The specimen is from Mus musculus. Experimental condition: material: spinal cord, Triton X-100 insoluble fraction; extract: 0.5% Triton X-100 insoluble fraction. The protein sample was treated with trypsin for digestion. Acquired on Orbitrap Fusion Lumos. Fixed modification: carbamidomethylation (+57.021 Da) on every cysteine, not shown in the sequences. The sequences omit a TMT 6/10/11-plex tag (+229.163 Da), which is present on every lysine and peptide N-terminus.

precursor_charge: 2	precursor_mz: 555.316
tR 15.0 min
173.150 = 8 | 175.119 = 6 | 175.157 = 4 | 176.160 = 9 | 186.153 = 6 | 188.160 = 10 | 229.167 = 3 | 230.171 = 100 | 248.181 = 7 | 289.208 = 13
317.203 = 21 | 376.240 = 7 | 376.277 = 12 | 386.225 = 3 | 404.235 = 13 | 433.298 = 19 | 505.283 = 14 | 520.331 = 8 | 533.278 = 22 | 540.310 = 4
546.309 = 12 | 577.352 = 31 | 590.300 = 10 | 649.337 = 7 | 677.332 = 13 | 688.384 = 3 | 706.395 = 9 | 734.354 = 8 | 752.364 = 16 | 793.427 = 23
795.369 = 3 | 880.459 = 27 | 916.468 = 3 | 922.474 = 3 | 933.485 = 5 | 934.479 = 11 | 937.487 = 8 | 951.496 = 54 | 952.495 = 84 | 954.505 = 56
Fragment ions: 376.277 [y1] | 433.298 [y2] | 520.331 [y3] | 577.352 [y4] | 706.395 [y5] | 793.427 [y6] | 317.203 [b1] | 404.235 [b2] | 533.278 [b3] | 590.300 [b4] | 677.332 [b5] | 734.354 [b6] | 688.384 [y5-H2O] | 386.225 [b2-H2O] | 289.208 [a1] | 376.240 [a2] | 505.283 [a3] | 649.337 [a5] | 546.309 [p-H2O(2+)] | 230.171 [tag ion]
Assignment: SSEGSGK (prob. 99%)
Modified residues: only the fixed ones | Explained intensity: 52% | Order taken from the database: none